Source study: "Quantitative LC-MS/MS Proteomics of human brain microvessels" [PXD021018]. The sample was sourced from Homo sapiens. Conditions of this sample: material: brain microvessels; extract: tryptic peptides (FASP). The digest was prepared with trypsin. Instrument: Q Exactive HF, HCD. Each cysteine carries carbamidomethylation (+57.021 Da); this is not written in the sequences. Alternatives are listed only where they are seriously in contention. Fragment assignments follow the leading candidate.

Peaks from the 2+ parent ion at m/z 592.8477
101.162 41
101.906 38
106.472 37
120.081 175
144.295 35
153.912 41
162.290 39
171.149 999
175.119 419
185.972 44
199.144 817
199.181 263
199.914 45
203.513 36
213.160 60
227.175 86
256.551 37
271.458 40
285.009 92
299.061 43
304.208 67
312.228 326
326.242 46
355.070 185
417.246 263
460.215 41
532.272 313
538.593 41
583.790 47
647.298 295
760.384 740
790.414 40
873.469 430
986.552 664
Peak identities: 175.119 is y1 +R, 417.246 is y3 +LE, 532.272 is y4 +D, 647.298 is y5 +D, 760.384 is y6 +L, 873.469 is y7 +L, 986.552 is y8 +L, 199.144 is b2 +VV, 312.228 is b3 +L, 171.149 is a2, 199.181 is int. LL-CO, 213.160 is int. VL, 227.175 is int. LL, 326.242 is int. VLL
Assignment: VVLLLDDLER (secure)
Monoisotopic mass: 1183.6812 Da | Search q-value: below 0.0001 | Protein: Laminin subunit alpha-5 (LAMA5, O15230) | Residues: 2171-2180 | Observed mass: 1183.681 Da | Residues the ladder does not order: L8-E9